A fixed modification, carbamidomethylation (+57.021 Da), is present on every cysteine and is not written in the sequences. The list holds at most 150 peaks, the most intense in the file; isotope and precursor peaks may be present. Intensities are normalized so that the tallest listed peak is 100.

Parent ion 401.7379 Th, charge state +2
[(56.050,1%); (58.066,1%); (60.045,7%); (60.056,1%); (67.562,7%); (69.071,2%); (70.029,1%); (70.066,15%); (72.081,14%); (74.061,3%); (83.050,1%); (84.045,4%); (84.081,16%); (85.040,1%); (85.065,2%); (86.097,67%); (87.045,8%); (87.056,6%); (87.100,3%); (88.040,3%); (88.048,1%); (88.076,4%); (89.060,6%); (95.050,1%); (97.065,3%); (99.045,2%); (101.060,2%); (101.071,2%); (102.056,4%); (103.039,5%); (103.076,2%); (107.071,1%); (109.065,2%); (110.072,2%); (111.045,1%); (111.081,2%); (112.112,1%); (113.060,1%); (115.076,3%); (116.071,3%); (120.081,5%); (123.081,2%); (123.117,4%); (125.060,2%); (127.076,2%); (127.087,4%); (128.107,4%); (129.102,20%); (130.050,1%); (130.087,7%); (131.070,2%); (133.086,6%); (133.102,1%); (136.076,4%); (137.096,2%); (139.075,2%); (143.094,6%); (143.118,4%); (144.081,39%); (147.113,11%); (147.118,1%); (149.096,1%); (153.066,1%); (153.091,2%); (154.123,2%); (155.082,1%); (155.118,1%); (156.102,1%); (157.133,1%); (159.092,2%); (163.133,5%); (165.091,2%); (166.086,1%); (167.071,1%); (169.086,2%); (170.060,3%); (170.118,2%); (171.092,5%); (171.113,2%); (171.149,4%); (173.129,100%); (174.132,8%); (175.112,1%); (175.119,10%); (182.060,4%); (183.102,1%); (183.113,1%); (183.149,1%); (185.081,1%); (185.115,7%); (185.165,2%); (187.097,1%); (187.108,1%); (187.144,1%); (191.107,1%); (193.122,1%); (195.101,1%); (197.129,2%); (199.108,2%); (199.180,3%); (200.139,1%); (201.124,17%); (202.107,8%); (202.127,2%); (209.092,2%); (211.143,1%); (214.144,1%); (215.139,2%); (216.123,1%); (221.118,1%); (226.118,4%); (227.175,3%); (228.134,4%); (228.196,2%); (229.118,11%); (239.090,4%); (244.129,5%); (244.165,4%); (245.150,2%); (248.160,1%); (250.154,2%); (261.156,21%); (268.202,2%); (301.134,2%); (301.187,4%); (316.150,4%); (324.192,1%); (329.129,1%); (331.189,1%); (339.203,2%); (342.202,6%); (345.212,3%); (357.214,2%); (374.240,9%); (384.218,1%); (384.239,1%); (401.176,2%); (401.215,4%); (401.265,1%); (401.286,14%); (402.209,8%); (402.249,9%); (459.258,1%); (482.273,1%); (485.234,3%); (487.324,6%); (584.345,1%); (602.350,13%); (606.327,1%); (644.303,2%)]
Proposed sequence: SLDLLNK (prob. 90%); else SLLDLNK (prob. 5%)
The evidence is split between these peptides.
Modified residues: none; Chemical formula: C35H63N9O12; Calculated monoisotopic mass: 801.4596 Da; Mass error: +2.0 ppm; Matched intensity: 49%; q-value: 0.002; Protein's organism: Mus musculus; Residues the ladder does not order: S1-L2
Identified fragments (best match):
173.13,a2
86.10,immonium L/I
261.16,y2
129.10,y1-H2O
201.12,b2
84.08,immonium K-NH3
602.35,y5
147.11,y1
229.12,int. LD
374.24,y3
174.13,a2 iso1
60.05,a1
130.09,y1-NH3
87.06,immonium N
487.32,y4
342.20,int. LDL
244.13,y2-NH3
244.17,y4 2+
316.15,b3
228.13,int. LN
199.18,int. LL-CO
87.10,immonium L/I iso1
227.18,int. LL
88.04,immonium D
202.13,b2 iso1
357.21,y3-NH3
183.11,b2-H2O
584.35,y5-H2O
200.14,int. LN-CO

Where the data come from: Organisms in this study: Homo sapiens and Mus musculus. C2 myotube lysate incubated with Ni-NTA beads carrying His-tagged FLNc d1-3 or d18-21; elution in Laemmli buffer, SDS-PAGE, one band per lane, in-gel tryptic digest; nano-LC (µPAC C18, 1 h gradient) on Q Exactive Plus, HCD. Sample details: strain: C2 myotubes; material: myotube lysate pull-down eluate (gel band). Digest: trypsin. Multiply charged fragments may be listed at their singly charged m/z, since the data were charge-deconvoluted.